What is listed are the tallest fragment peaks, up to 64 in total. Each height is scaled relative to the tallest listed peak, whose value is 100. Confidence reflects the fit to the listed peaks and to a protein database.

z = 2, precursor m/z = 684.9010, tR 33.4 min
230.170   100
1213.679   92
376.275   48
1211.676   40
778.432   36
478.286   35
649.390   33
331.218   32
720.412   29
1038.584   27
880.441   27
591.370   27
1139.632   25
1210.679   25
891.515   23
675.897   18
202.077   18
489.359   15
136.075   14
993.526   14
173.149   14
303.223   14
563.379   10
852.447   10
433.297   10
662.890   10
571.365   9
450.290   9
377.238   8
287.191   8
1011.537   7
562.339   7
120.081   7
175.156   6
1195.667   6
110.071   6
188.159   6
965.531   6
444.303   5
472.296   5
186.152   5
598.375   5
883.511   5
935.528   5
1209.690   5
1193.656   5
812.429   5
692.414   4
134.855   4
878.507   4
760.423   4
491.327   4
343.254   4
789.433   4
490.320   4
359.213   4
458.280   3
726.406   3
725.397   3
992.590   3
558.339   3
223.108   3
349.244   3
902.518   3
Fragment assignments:
cleaved tag: 230.17
y1: 376.28
y4: 778.43
b2: 478.29
y3: 649.39
b1: 331.22
b4: 720.41
y6: 1038.58
b5: 880.44
b3: 591.37
y5: 891.52
precursor-H2O++: 675.90
y2: 489.36
b6: 993.53
a1: 303.22
a3: 563.38
a5: 852.45
a2: 450.29
F immonium: 120.08
a6: 965.53
a4: 692.41
y4-H2O: 760.42
Peptide call: [+229.1629]-TFIEC[+57.0215]IK[+229.1629]
Est. probability: 99%
Alternatives: none
PTMs: a TMT 6/10/11-plex tag on the N-terminus, carbamidomethylation on C5 and a TMT 6/10/11-plex tag on K7
Theoretical neutral mass: 1367.7889 Da
Precursor mass error: -1.0 ppm
Share of listed intensity explained: 56%
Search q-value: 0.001
Precursor neutral mass: 1367.787 Da
Peptide ends: one end was not made by the enzyme

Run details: Sample from Chryseobacterium sp. P567. Conditions of this sample: strain: WX1; material: cells; time: 24 h; medium: doxycycline degradation medium. For digestion, trypsin was used. Precursors were fragmented using HCD; instrument: Orbitrap Exploris 480.